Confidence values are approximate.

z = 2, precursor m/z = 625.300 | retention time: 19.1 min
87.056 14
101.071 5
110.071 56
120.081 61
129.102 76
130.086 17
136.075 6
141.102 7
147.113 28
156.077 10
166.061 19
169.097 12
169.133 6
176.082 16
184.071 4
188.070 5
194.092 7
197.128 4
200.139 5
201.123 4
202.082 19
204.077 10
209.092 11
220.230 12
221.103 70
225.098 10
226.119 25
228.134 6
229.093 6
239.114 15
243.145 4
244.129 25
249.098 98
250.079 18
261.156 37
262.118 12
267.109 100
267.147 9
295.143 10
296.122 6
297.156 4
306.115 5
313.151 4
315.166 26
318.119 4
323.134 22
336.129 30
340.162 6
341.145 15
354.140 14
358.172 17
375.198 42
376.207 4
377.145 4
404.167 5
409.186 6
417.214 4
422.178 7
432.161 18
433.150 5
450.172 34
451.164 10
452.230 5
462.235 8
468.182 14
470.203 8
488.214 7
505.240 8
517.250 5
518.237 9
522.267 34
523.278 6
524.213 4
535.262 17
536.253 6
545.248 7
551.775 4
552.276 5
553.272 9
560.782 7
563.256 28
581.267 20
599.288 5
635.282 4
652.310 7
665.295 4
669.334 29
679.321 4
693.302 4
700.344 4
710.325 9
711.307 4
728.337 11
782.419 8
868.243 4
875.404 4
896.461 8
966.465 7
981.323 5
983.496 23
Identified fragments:
87.056 → imm. N
110.071 → imm. H
120.081 → imm. F
129.102 → y1-H2O
130.086 → y1-NH3
147.113 → y1
184.071 → int SN-H2O
200.139 → int NI-CO
202.082 → int SN
225.098 → int HS
228.134 → int NI
229.093 → int NN
239.114 → a2
243.145 → y2-H2O
244.129 → y2-NH3
249.098 → b2-H2O
261.156 → y2
262.118 → int FN
267.109 → b2
267.147 → int FF-CO
295.143 → int FF
297.156 → int SNI-H2O
315.166 → int SNI
336.129 → b3-H2O
354.140 → b3
358.172 → y3-NH3
375.198 → y3
409.186 → int FFN
450.172 → b4-H2O
462.235 → int SNIF
468.182 → b4
505.240 → y4-NH3
522.267 → y4
551.775 → y9-H2O++
552.276 → y9-H2O++ M+1
553.272 → a5
560.782 → y9++
563.256 → b5-H2O
581.267 → b5
652.310 → y5-NH3
669.334 → y5
700.344 → a6
710.325 → b6-H2O
711.307 → b6-NH3
728.337 → b6
782.419 → y6
875.404 → b7
896.461 → y7
966.465 → y8-NH3
983.496 → y8
Potential peptides:
1. EHSNIFFNNK 0.99
Molecular formula: C56H80N16O17 | Theoretical neutral mass: 1248.5887 Da | Share of listed intensity explained: 69% | Cleavages seen: 9 of 9 | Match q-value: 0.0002 | Source protein: Tetratricopeptide repeat protein, putative (PF3D7_1241900, Q8I510) | Measured neutral mass: 1248.585 Da | Order taken from the database: none

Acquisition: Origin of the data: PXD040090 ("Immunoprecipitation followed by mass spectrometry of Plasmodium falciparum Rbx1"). Sample from Plasmodium falciparum 3D7. Conditions of this sample: treatment: Myc-Trap immunoprecipitation; extract: anti-Myc immunoprecipitate eluate. Protease for the digest: trypsin. Acquired on Q Exactive HF with HCD.